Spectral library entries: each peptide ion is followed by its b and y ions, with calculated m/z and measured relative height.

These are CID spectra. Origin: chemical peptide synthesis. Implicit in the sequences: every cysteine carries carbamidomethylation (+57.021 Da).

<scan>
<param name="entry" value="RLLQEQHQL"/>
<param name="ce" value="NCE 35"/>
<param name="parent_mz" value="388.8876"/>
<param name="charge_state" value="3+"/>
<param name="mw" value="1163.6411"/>
<mz>132.102 192.142 256.171 260.160 263.143 270.192 320.692 327.664 383.277 397.219 448.235 453.251 504.777 511.335 517.281 525.278 640.378 654.321</mz>
<intensity>11.1 6.2 65.4 13.6 6.2 27.1 44.4 16.1 100.0 22.2 4.9 8.6 2.5 33.3 66.7 50.6 3.7 43.2</intensity>
<label>"y1" "b3²⁺" "b4²⁺" "y2" "y4²⁺" "b2" "b5²⁺" "y5²⁺" "b3" "y3" "y7²⁺" "b7²⁺" "y8²⁺" "b4" "b8²⁺" "y4" "b5" "y5"</label>
</scan>

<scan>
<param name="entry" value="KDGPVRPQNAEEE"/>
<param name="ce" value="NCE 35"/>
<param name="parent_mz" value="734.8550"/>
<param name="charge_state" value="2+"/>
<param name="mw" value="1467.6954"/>
<mz>244.129 277.103 406.146 477.183 496.767 497.272 532.286 584.783 591.226 596.807 613.294 653.373 661.328 670.807 719.284 750.426 816.337 878.484 972.438 992.527 1063.564 1168.559 1192.607 1225.581 1321.650 1340.608</mz>
<intensity>9.0 2.0 2.0 2.0 4.0 8.0 10.0 1.0 4.0 76.0 8.0 36.0 100.0 16.0 1.0 4.0 28.0 13.0 20.0 10.0 11.0 7.0 15.0 68.0 2.0 29.0</intensity>
<label>"b2" "y2" "y3" "y4" "b9²⁺" "b5" "b10²⁺" "y10²⁺" "y5" "b11²⁺" "y11²⁺" "b6" "b12²⁺" "y12²⁺" "y6" "b7" "y7" "b8" "y8" "b9" "b10" "y10" "b11" "y11" "b12" "y12"</label>
</scan>

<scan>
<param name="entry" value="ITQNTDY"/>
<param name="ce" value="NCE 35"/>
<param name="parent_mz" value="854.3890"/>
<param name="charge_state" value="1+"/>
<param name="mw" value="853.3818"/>
<mz>297.108 343.198 398.156 457.241 512.199 558.288 640.257 673.315 741.305</mz>
<intensity>1.0 2.0 2.0 14.0 10.0 33.0 25.0 100.0 7.0</intensity>
<label>"y2" "b3" "y3" "b4" "y4" "b5" "y5" "b6" "y6"</label>
</scan>